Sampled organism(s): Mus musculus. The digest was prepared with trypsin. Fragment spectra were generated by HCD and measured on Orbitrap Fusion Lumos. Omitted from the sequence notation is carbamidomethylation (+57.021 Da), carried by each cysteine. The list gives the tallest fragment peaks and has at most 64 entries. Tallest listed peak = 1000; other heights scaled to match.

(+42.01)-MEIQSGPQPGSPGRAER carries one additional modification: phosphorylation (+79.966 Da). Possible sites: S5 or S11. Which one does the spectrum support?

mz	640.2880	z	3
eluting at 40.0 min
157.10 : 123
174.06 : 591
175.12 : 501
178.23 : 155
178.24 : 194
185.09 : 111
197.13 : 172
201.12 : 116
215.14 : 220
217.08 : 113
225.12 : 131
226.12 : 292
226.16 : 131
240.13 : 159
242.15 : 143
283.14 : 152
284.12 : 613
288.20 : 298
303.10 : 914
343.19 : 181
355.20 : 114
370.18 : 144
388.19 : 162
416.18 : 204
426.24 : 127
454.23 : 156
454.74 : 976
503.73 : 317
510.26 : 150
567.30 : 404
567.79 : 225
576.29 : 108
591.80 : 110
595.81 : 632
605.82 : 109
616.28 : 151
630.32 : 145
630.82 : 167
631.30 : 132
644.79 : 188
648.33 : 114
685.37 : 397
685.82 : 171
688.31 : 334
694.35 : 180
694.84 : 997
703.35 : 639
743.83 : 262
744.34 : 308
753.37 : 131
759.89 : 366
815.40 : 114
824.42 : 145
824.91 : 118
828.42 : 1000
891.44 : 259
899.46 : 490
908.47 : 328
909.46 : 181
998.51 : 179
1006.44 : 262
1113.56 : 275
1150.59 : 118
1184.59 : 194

On the basis of y9^2+ at 503.73, y12^2+ at 644.79 and y9 at 1006.44, the site that fits is S11, not S5. Site: S11. Peptide: (+42.01)-MEIQSGPQPGS(+79.97)PGRAER.

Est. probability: 99%
Annotated peaks: 174.06: b1, 175.12: y1, 226.12: int PQ, 242.15: int IQ, 283.14: int GPQ, 303.10: b2, 343.19: y6^2+, 388.19: a3, 416.18: b3, 454.74: y9-H3PO4^2+, 503.73: y9^2+, 567.30: y11-H3PO4^2+, 595.81: y12-H3PO4^2+, 616.28: y11^2+, 644.79: y12^2+, 685.37: y6, 703.35: y14-H3PO4^2+, 743.83: y14-NH3^2+, 744.34: y14-NH3^2+ M+1, 759.89: y15-H3PO4^2+, 824.42: y16-H3PO4^2+, 908.47: y9-H3PO4, 1006.44: y9